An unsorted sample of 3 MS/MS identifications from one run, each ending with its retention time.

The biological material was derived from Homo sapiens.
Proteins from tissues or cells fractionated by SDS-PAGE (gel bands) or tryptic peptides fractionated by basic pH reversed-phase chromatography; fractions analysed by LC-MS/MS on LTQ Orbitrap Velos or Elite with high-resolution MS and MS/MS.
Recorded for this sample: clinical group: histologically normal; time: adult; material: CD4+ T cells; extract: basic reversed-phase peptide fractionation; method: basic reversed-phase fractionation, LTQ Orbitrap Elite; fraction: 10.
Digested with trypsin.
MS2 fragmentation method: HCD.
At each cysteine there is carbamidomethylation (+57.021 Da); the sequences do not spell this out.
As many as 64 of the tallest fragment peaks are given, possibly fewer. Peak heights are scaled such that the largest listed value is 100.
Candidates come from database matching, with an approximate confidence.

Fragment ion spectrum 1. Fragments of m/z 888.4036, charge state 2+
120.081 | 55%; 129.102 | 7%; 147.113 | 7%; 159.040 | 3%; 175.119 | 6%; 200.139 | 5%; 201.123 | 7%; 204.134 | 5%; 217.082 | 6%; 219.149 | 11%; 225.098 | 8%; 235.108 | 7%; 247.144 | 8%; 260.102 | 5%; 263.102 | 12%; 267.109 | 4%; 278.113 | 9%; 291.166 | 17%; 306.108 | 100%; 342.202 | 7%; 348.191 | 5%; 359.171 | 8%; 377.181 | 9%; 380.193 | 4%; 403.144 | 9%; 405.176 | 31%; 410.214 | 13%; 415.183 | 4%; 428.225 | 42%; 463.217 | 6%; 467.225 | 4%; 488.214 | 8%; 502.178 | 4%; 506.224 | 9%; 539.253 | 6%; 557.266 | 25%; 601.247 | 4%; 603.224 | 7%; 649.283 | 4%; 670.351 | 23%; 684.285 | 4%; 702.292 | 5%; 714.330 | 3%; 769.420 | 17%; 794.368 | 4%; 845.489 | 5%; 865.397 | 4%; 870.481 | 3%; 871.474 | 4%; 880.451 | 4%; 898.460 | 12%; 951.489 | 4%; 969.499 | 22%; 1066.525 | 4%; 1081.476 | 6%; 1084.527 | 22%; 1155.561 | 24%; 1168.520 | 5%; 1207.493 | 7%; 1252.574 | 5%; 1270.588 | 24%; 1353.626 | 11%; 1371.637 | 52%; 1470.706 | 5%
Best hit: [Carbamyl]-DFVTDADAEVLEHSGK
Match confidence: strong, 90%
Peak annotations: y1 +K (147.113), y2 +G (204.134), y3 +S (291.166), y4 +H (428.225), y5 +E (557.266), y6 +L (670.351), y7 +V (769.420), y8 +E (898.460), y9 +A (969.499), y10 +D (1084.527), y11 +A (1155.561), y12 +D (1270.588), y13 +T (1371.637), y14 +V (1470.706), b1 +[Carbamyl]-D (159.040), b2 +F (306.108), b3 +V (405.176), b4 +T (506.224), y1-H2O (129.102), y4-H2O (410.214), y5-H2O (539.253), y8-H2O (880.451), y9-H2O (951.489), y10-H2O (1066.525), y12-H2O (1252.574), y13-H2O (1353.626), b4-H2O (488.214), a2 (278.113), a3 (377.181), internal VT (201.123), internal TD (217.082), internal FV-CO (219.149), internal HS (225.098), internal FV (247.144), internal EH (267.109), internal EVL (342.202), internal FVT (348.191), internal LEH (380.193), internal TDAD (403.144), internal DAEV (415.183), internal FVTD (463.217), internal LEHS (467.225), Imm-F (120.081)
Eluted at 58.5 min

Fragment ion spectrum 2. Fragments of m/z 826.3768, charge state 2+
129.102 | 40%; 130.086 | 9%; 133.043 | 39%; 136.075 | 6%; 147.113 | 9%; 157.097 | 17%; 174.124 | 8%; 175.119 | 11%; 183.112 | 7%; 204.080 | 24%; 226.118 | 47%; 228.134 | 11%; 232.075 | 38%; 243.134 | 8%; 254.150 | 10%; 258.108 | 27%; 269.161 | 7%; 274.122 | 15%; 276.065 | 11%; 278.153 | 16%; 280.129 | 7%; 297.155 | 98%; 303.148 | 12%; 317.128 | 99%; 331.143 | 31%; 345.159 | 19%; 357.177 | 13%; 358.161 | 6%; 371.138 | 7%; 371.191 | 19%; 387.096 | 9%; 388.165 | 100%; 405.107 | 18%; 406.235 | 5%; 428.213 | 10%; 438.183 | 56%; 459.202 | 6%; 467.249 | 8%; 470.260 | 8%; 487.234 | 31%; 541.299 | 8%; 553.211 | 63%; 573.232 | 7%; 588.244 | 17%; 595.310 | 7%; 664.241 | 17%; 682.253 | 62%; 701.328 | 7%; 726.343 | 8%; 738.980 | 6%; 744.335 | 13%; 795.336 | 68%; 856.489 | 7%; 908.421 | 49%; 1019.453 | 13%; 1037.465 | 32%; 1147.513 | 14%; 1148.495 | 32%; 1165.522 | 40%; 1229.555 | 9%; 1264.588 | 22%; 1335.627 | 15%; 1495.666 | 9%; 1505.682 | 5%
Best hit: [Carbamyl]-ICAVQEIIEDCMK
Match confidence: very strong, 99%
Peak annotations: y1 +K (147.113), y2 +M (278.153), y3 +C (438.183), y4 +D (553.211), y5 +E (682.253), y6 +I (795.336), y7 +I (908.421), y8 +E (1037.465), y9 +Q (1165.522), y10 +V (1264.588), y11 +A (1335.627), y12 +C (1495.666), b1 +[Carbamyl]-I (157.097), b2 +C (317.128), b3 +A (388.165), b4 +V (487.234), b6 +QE (744.335), y1-NH3 (130.086), y5-H2O (664.241), y8-H2O (1019.453), y9-H2O (1147.513), y9-NH3 (1148.495), a1 (129.102), internal CA-CO (204.080), internal VQ (228.134), internal CA (232.075), internal EI (243.134), internal QE (258.108), internal DC (276.065), internal CAV (331.143), internal VQE (357.177), internal IED (358.161), internal QEI (371.191), internal EDC-H2O (387.096), internal EDC (405.107), internal AVQE (428.213), internal CAVQ (459.202), internal VQEI (470.260), Imm-C(cam) (133.043)
Eluted at 80.7 min

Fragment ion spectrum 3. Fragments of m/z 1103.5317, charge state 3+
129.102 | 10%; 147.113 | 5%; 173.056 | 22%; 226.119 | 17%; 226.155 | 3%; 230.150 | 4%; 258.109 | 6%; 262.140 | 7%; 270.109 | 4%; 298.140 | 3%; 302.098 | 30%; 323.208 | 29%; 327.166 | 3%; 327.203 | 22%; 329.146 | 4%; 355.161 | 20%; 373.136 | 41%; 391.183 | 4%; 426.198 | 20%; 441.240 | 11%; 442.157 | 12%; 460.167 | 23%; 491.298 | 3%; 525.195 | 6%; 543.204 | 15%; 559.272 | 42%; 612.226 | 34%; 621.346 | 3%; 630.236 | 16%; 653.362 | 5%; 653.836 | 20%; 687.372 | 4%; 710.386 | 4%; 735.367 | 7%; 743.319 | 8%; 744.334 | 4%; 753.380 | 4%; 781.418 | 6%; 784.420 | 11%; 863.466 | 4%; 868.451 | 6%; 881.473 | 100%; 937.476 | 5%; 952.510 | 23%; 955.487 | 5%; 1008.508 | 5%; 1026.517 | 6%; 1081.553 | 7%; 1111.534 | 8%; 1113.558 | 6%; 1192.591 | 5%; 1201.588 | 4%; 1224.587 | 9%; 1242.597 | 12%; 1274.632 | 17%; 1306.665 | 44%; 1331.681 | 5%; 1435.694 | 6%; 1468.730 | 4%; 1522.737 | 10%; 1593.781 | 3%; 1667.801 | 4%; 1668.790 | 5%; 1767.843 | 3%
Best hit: [Carbamyl]-EEASTSLPTKPTQGASSASEPQEAPPKPAEDK
Match confidence: very strong, 99%
Peak annotations: y1 +K (147.113), y2 +D (262.140), y3 +E (391.183), y5 +PA (559.272), y6 +K (687.372), y7 +P (784.420), y8 +P (881.473), y8²⁺ (441.240), y9 +A (952.510), y10 +E (1081.553), y12 +PQ (1306.665), y12²⁺ (653.836), y14 +SE (1522.737), y15 +A (1593.781), y17 +SS (1767.843), y22²⁺ (1111.534), y25²⁺ +PTK (1274.632), y29²⁺ (1468.730), b1 +[Carbamyl]-E (173.056), b2 +E (302.098), b3 +A (373.136), b4 +S (460.167), y1-H2O (129.102), y8-H2O (863.466), y11-NH3 (1192.591), b4-H2O (442.157), b5-H2O (543.204), b6-H2O (630.236), b7-H2O (743.319), internal PQ (226.119), internal KP (226.155), internal TK (230.150), internal QE (258.109), internal EAP (298.140), internal PPK (323.208), internal PTQ (327.166), internal PTK (327.203), internal QEA (329.146), internal EPQ (355.161), internal PQEA (426.198), internal PPKPA (491.298), internal PTKPTQ (653.362)
Eluted at 29.9 min